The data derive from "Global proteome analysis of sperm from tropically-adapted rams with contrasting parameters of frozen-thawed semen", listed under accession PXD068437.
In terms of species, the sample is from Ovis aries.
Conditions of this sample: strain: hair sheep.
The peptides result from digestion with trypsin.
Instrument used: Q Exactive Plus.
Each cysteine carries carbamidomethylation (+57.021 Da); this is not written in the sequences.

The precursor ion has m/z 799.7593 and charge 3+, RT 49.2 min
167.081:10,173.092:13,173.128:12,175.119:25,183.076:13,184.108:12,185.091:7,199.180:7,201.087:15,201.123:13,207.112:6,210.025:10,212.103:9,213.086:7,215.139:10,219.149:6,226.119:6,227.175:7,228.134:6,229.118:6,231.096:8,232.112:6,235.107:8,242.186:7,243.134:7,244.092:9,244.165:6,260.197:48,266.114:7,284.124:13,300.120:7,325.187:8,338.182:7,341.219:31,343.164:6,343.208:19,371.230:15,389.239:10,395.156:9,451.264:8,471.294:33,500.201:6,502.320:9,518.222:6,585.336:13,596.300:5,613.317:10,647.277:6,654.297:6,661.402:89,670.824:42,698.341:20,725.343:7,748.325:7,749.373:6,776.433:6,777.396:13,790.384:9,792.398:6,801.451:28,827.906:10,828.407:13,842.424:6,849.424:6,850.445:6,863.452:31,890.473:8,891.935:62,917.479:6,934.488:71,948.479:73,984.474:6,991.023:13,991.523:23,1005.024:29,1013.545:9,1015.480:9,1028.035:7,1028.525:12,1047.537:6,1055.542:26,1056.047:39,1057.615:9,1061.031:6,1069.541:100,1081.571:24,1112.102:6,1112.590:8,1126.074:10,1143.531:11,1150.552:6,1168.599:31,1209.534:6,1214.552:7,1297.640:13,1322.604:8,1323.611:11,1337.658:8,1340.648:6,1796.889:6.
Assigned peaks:
  260.197 y2 +IK
  389.239 y3 +E
  502.320 y4 +L
  451.264 y9^2
  1057.615 y11 +VG
  1028.035 y19^2
  343.208 b3 +VSR
  698.341 b6 +PEE
  613.317 b10^2
  1340.648 b11 +D
  670.824 b11^2
  827.906 b15^2
  891.935 b17^2 +AG
  948.479 b18^2 +L
  1005.024 b19^2 +L
  1069.541 b20^2 +E
  1126.074 b21^2 +I
  242.186 y2-H2O
  371.230 y3-H2O
  1323.611 b11-NH3
  790.384 b14-H2O^2
  1061.031 b20-NH3^2
  828.407 b15^2 13C
Leading candidate: VSRPEELREEDVGTGAGLLEIK
Probability correct: 99%
Modifications: none | Monoisotopic mass: 2396.2547 Da | Intensity explained: 35% | Precursor neutral mass: 2396.256 Da | Specificity: one end was not made by the enzyme | Stretches of unproven order: V1-R3, P4-E6, L7-E10, V12-G13, T14-G15, A16-G17